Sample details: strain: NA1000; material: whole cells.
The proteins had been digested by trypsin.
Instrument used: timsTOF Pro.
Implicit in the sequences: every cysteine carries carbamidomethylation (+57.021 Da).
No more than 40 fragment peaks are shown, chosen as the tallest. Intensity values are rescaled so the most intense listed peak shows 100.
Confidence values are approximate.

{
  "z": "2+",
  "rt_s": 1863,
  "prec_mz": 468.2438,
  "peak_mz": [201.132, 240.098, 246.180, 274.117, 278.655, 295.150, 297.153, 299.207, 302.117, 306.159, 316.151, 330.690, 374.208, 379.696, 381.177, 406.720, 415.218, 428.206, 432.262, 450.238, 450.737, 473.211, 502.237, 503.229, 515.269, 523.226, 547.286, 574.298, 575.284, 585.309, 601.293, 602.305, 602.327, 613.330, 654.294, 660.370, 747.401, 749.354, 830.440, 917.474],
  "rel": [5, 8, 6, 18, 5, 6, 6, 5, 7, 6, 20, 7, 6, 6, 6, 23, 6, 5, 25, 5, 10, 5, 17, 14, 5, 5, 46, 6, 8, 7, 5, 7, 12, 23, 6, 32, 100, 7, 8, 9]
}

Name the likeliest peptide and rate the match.
STSLDWVK
Estimated probability: 99%

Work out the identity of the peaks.
747.401 (y6); 547.286 (y4); 660.370 (y5); 432.262 (y3); 316.151 (int. SLD); 830.440 (y7-H2O); 330.690 (y5++); 246.180 (y2); 374.208 (y6++)

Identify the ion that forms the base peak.
Ion y6 is the peak at m/z 747.401: the last 6 residues (SLDWVK), charge 1+.

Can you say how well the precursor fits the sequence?
The theoretical value, m/z 468.2453, yields a relative error of -3.1 ppm.

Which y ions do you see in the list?
y2, y3, y4, y5 and y6.